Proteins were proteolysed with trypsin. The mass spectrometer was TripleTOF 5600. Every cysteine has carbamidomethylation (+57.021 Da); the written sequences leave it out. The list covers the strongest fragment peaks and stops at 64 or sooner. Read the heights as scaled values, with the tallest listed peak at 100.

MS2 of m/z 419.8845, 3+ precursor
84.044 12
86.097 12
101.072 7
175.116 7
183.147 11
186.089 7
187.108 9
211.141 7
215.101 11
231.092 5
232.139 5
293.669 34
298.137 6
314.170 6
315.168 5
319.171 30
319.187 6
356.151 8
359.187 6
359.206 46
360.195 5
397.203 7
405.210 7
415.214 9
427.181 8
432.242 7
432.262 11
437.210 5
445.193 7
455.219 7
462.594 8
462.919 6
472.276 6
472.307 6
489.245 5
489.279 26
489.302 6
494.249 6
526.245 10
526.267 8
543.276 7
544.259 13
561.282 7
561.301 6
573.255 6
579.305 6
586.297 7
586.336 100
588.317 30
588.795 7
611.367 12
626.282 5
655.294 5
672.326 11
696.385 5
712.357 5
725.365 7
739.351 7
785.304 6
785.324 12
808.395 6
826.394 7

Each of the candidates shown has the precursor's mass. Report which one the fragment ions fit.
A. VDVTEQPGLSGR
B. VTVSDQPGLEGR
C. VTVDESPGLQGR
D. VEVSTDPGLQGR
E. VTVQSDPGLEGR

A

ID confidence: very strong
Peak annotations: 175.116 [y1]; 232.139 [y2]; 319.171 [y3]; 432.262 [y4]; 489.279 [y5]; 586.336 [y6]; 293.669 [y6++]; 215.101 [b2]; 314.170 [b3]; 415.214 [b4]; 544.259 [b5]; 672.326 [b6]; 826.394 [b8]; 696.385 [y7-H2O]; 397.203 [b4-H2O]; 526.245 [b5-H2O]; 655.294 [b6-NH3]; 808.395 [b8-H2O]; 187.108 [a2]; 315.168 [GLSG internal]; 445.193 [DVTE internal]; 84.044 [imm. E-H2O]; 86.097 [imm. L/I]; 101.072 [imm. Q]